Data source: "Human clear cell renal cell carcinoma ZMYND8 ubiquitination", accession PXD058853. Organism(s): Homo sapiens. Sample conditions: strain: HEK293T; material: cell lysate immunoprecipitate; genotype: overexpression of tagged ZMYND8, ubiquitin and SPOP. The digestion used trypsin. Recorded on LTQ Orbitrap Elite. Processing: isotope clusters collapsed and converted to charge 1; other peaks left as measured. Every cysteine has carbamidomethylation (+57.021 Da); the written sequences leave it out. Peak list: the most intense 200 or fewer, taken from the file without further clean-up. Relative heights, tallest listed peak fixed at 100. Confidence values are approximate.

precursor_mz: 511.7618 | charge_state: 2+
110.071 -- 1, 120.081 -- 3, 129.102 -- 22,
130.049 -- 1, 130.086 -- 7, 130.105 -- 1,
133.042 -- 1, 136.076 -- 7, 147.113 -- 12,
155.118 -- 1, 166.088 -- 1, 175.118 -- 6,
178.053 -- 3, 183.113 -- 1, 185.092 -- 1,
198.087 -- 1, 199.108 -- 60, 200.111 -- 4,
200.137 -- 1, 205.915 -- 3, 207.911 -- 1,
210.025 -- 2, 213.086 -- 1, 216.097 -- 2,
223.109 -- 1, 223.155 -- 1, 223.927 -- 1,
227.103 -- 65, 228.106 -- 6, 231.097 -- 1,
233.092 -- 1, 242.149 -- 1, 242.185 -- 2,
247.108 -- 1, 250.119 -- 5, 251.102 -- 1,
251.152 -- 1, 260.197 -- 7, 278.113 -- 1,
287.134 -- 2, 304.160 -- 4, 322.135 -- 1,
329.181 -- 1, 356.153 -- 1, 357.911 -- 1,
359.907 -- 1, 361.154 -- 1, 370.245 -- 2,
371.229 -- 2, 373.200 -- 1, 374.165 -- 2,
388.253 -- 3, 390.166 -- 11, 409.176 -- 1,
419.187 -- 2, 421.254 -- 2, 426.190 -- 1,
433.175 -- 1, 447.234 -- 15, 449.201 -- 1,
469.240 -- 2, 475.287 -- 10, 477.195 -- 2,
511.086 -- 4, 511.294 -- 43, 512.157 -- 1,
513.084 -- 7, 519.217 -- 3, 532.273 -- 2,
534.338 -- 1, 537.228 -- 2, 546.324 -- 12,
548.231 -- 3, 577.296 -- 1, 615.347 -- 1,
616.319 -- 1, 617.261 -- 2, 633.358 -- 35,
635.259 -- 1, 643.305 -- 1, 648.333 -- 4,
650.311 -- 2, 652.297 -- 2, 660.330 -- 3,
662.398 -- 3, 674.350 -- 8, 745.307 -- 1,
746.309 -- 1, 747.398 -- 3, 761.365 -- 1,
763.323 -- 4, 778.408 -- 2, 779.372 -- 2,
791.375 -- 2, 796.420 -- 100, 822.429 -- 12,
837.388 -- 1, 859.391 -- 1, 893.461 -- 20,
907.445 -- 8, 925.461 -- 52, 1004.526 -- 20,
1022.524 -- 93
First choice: PEYSASQLK
Certainty: high
Lower-ranked matches: none
Elemental formula: C45H71N11O16
Calculated mass: 1021.5080 Da
Mass error: +1.0 ppm
Cleavages seen: 8 of 8
Source protein: Poly [ADP-ribose] polymerase 1 (PARP1, P09874)
Position in protein: 174-182
Taxon: Homo sapiens
Assignments: [(129.102, "y(1)-H2O"), (130.086, "y(1)-NH3"), (130.105, "y(1)-H2O+i"), (136.076, "immonium Y"), (147.113, "y(1)"), (198.087, "SQ-H2O internal"), (199.108, "a(2)"), (200.111, "a(2)+i"), (216.097, "SQ internal"), (223.109, "YS-CO internal"), (227.103, "b(2)"), (228.106, "b(2)+i"), (233.092, "YS-H2O internal"), (242.149, "QL internal"), (242.185, "y(2)-H2O"), (251.102, "YS internal"), (260.197, "y(2)"), (287.134, "ASQ internal"), (329.181, "SQL internal"), (370.245, "y(3)-H2O"), (371.229, "y(3)-NH3"), (374.165, "SASQ internal"), (388.253, "y(3)"), (390.166, "b(3)"), (449.201, "a(4)"), (475.287, "y(4)"), (477.195, "b(4)"), (546.324, "y(5)"), (548.231, "b(5)"), (615.347, "y(6)-H2O"), (617.261, "b(6)-H2O"), (633.358, "y(6)"), (745.307, "b(7)-H2O"), (763.323, "b(7)"), (778.408, "y(7)-H2O"), (796.420, "y(7)"), (859.391, "b(8)-NH3"), (907.445, "y(8)-H2O"), (925.461, "y(8)")]